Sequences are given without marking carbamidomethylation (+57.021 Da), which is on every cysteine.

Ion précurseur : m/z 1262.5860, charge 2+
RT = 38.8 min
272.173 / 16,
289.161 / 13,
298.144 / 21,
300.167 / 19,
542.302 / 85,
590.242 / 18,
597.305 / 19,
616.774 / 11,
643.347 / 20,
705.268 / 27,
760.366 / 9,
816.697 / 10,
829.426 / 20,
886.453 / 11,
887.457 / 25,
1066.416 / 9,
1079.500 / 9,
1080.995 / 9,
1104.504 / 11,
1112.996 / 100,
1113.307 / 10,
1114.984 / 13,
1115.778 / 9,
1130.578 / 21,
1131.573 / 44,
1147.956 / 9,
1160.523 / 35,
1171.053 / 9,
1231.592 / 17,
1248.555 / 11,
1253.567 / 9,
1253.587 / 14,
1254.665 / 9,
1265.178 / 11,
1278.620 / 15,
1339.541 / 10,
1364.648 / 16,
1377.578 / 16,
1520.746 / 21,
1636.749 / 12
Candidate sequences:
#1 WLPAEYEDGVSM[Oxidation]PFGWTPGVNR | near certain
Modifications: oxidation on M12 | Theoretical neutral mass: 2523.1529 Da | Precursor mass error: +1.8 ppm | Intensity explained: 63% | Bonds covered: 11 of 21 | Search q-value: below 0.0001 | Source protein: Myeloperoxidase (Mpo, P11247) | Protein positions: 172-193 | Organism: Mus musculus | Measured neutral mass: 2523.157 Da | Order not shown by the fragments: W1-L2, P3-E5, E7-D8, G9-V10, S11-M12, P13-F14, P18-V20, N21-R22
Annotation:
a2	272.173
y2	289.161
b2	300.167
y5	542.302
internal-PAEYE	590.242
b5	597.305
y6	643.347
internal-PAEYED	705.268
b6	760.366
y7	829.426
y8	886.453
y20-CH4SO^2	1080.995
y20-NH3^2	1104.504
y20^2	1112.996
y10	1130.578
b10	1160.523
parent-H2O^2	1253.587
y12	1364.648
y14	1520.746

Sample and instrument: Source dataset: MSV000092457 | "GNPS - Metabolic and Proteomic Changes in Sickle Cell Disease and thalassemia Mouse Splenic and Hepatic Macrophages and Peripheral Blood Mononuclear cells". Origin (species): Mus musculus. The study asks how macrophage metabolism and proteome are reprogrammed in two mouse models of beta-globin disorders: Berkeley sickle cell mice (Berk-ss) and beta-thalassemia mice (Hbbth3/+). Both are compared with background C57BL6/J mice. Spleen macrophages, liver macrophages and peripheral blood mononuclear cells were profiled by metabolomics and proteomics. Recorded for this sample: material: spleen macrophages; health: beta-thalassemia; genotype: Hbbth3/+ (heterozygous beta1/beta2 globin deletion). The digesting enzyme was trypsin. Measured on timsTOF Pro 2.